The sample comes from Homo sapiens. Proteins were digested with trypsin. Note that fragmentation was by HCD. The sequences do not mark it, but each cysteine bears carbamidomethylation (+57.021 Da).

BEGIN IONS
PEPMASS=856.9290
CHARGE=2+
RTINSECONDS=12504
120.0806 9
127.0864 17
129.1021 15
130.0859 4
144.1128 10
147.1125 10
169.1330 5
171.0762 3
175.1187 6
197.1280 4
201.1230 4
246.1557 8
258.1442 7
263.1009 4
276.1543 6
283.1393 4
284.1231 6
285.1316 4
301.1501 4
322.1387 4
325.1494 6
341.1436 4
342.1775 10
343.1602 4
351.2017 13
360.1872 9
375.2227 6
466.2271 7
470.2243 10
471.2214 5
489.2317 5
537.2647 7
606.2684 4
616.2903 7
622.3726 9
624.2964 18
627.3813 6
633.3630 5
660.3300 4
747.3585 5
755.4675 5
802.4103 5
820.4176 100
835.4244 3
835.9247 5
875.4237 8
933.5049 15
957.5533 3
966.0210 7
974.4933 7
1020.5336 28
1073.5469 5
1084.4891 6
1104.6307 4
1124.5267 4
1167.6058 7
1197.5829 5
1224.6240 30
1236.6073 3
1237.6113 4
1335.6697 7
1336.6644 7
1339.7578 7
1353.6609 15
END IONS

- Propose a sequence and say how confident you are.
  (carb)-STKEGFSIPVSADGFK
Confidence in the match: secure, 98%

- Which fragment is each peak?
  120.08 F immonium | 129.10 y1-H2O | 130.09 y1-NH3 | 147.11 y1 | 169.13 internal-PV-CO | 197.13 internal-PV | 201.12 internal-SI | 258.14 internal-KE | 342.18 b3-H2O | 343.16 b3-NH3 | 351.20 y3 | 360.19 b3 | 466.23 y4 | 470.22 internal-PVSAD | 471.22 b4-H2O | 489.23 b4 | 537.26 y5 | 624.30 y6 | 802.41 y8-H2O | 820.42 y8 | 875.42 b8-H2O | 933.50 y9 | 1020.53 y10 | 1167.61 y11 | 1224.62 y12 | 1353.66 y13

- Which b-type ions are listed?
  b3 and b4.

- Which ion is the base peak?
  The m/z 820.4176 peak is y8, meaning the last 8 residues (PVSADGFK), charge 1+.